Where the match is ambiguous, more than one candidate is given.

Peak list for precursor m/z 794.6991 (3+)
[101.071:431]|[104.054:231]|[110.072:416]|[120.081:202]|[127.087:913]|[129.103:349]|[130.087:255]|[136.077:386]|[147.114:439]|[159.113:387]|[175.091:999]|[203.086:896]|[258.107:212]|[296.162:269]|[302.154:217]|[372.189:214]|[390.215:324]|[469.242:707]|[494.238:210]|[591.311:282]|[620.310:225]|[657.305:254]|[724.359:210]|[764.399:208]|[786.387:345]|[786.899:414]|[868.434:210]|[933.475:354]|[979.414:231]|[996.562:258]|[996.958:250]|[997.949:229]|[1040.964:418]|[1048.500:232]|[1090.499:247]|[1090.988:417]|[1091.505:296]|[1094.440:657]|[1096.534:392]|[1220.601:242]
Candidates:
1. AMVFTRDPEQIDDDETEGWK	0.90
Molecular formula: C102H152N26O38S | Calculated monoisotopic mass: 2381.0482 Da | Bonds covered: 7 of 19 | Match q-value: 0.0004 | From protein: Mitochondrial import inner membrane translocase subunit TIM44 (TIM44, Q01852) | Residues: 399-418 | Neutral mass: 2381.075 Da | Peptide ends: one end was not made by the enzyme | Order taken from the database: A1-M2, F4-I11, D13-E15, T16-E17, G18-W19
Ions assigned:
175.09 a2
203.09 b2
1094.44 y9
147.11 y1
101.07 imm Q
1040.96 y17^2
129.10 y1-18
390.22 y3
130.09 y1-17
1090.50 y18^2
979.41 y8
104.05 imm M
620.31 y5
302.15 b3
120.08 imm F

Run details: Origin (species): Saccharomyces cerevisiae. The study screens AMPylated (and phosphorylated) proteins in yeast mitochondria from wild-type cells and cells lacking the SelO-family AMPylase Fmp40. Percoll-purified mitochondria from both strains were analysed label-free, alongside Trx3-myc pull-downs from both backgrounds. A role for Atp16 serine 29 modification in ATP synthase coupling was then tested with point mutants. Conditions of this sample: material: mitochondria; genotype: wild type; method: Orbitrap Exploris 480, DDA positive mode. The sample was digested using trypsin. Spectra were acquired by HCD fragmentation.